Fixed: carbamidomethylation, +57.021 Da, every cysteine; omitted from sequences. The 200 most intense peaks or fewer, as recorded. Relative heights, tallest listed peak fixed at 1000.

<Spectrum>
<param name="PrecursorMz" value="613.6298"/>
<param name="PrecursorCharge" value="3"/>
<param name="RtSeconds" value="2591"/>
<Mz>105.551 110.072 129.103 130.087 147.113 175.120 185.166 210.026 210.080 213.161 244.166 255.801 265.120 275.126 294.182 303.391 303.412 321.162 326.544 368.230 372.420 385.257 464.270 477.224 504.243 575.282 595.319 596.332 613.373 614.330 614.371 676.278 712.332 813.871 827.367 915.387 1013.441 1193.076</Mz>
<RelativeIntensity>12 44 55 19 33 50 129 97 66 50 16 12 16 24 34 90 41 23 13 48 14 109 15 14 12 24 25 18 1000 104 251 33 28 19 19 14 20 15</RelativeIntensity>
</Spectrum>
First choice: VLTTHHHWDHAGGNEK 90%
Chemical formula: C80H115N27O24
Monoisotopic mass: 1837.8608 Da
Precursor mass error: +3.7 ppm
Share of listed intensity explained: 18%
Backbone bonds with an ion: 7 of 15
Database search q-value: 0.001
Order taken from the database: V1-L2, T3-H7, G12-E15
Peak labels: 185.166 a2, 129.103 y1-H2O, 213.161 b2, 110.072 imm. H, 147.113 y1, 712.332 y7, 575.282 y6, 1013.441 y9, 130.087 y1-NH3, 813.871 y14^2+, 827.367 y8, 477.224 internal-TTHH, 504.243 y5

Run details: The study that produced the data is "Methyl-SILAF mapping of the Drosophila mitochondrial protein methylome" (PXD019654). Source species: Drosophila melanogaster. The proteins were cleaved with trypsin. The data were collected using HCD fragmentation.